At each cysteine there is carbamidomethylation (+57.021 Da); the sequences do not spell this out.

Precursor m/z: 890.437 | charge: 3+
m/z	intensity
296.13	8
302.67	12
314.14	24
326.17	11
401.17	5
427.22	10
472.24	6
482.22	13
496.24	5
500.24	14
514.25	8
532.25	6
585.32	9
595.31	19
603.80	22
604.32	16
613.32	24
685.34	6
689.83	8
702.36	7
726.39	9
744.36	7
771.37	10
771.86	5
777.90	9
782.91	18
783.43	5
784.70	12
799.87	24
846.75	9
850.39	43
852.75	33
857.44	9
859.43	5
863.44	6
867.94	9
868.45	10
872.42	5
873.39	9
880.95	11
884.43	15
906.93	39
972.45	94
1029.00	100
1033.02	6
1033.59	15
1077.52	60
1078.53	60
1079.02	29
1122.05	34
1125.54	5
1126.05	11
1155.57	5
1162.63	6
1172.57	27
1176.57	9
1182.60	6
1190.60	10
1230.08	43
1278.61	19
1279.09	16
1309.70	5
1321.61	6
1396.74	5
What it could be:
  LPDTSVIMLTGYGDTESAVDCLRR - 99%
Modifications: only the fixed ones
Formula: C112H185N31O40S2
Share of listed intensity explained: 66%
Precursor neutral mass: 2668.289 Da
Order not shown by the fragments: G11-Y12, T15-D20, C21-R24
Annotated peaks: {"y4++": 302.67, "y10++": 603.80, "y11": 1321.61, "y12++": 689.83, "y14++": 799.87, "y15++": 850.39, "y16++": 906.93, "y17++": 972.45, "y18++": 1029.00, "y19++": 1078.53, "y20++": 1122.05, "y21++": 1172.57, "y22++": 1230.08, "y23++": 1278.61, "y23+++": 852.75, "b3": 326.17, "b4": 427.22, "b5": 514.25, "b6": 613.32, "b8": 857.44, "b5-H2O": 496.24, "b6-H2O": 595.31, "a6": 585.32, "parent-H2O+++": 884.43, "int PDT-H2O": 296.13, "int PDT": 314.14, "int PDTS": 401.17, "int PDTSV": 500.24}

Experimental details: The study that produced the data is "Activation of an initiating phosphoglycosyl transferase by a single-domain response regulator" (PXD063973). The material is from Myxococcus xanthus DK 1622. Sample details: strain: DK1622 background; material: cells. Protein cleavage by trypsin. Instrument and fragmentation method: Orbitrap Exploris 480, HCD.